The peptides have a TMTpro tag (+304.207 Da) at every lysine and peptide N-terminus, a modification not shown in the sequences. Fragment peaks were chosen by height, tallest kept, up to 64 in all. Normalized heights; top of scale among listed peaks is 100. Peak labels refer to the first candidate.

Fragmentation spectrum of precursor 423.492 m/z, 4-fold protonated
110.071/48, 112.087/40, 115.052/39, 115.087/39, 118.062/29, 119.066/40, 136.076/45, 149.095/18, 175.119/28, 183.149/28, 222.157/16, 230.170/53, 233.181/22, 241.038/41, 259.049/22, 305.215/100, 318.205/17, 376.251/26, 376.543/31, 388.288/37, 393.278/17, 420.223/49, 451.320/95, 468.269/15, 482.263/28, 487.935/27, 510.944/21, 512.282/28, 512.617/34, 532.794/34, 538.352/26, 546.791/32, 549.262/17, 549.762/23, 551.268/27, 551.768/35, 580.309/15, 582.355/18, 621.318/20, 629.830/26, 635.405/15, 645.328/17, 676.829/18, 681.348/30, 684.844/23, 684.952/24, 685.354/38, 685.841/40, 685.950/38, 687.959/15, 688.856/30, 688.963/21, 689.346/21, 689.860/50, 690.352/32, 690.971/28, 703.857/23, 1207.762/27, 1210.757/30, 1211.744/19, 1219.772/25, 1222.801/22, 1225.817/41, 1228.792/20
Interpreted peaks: [(305.215, "cleaved tag"), (451.320, "y1"), (136.076, "imm Y"), (112.087, "imm R-NH3"), (546.791, "b6-NH3 2+"), (482.263, "b5-NH3 2+"), (376.251, "b1"), (582.355, "y2"), (580.309, "y6 2+")]
Hits:
* ARYEREMK (highly likely, 90%)
Chemical formula: C61[13C]14H125N17[15N]4O20S
Calculated monoisotopic mass: 1689.9482 Da
Share of listed intensity explained: 21%
Bonds covered: 4 of 7
Source protein: High mobility group protein B1 (HMGB1, P09429)
Position in protein: 69-76
Species: Homo sapiens
Precursor neutral mass: 1689.939 Da
Order not fixed by the main ion series: Y3-E6

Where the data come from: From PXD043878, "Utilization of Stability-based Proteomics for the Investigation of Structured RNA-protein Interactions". The analysed material came from Homo sapiens. Experimental condition: strain: LNCaP; material: nuclear lysate. Proteolysis was carried out with trypsin. The measurements used Orbitrap Exploris 480 as the mass spectrometer and HCD for fragmentation.